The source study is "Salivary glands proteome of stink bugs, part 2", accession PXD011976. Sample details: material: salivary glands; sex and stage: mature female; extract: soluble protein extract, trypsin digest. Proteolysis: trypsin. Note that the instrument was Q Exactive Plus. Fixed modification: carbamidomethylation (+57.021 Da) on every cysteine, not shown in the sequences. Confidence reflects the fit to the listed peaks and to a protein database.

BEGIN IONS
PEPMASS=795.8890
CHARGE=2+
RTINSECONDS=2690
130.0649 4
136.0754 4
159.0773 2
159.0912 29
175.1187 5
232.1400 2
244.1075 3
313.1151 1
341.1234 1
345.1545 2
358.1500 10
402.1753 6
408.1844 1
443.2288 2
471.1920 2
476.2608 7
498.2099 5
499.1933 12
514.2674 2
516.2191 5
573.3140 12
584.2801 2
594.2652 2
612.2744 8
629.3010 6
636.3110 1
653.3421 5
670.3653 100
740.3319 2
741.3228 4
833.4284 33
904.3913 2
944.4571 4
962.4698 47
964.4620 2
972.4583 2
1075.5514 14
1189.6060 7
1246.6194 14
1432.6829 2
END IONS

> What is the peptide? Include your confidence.
SAWGNIEYPPPFGR, 0.99

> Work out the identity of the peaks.
Imm-Y = 136.08, b2 = 159.08, Imm-W = 159.09, y1 = 175.12, y2 = 232.14, internal WG = 244.11, b3 = 345.15, internal WGN = 358.15, b4 = 402.18, y4 = 476.26, b5-H2O = 498.21, b5-NH3 = 499.19, b5 = 516.22, y5 = 573.31, b6-NH3 = 612.27, b6 = 629.30, y6-NH3 = 653.34, y6 = 670.37, b7-H2O = 740.33, b7-NH3 = 741.32, y7 = 833.43, y8-H2O = 944.46, y8 = 962.47, y9 = 1075.55, y10 = 1189.61, y11 = 1246.62

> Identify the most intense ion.
m/z 670.3653 corresponds to y6, i.e. the last 6 residues (PPPFGR), charge 1+.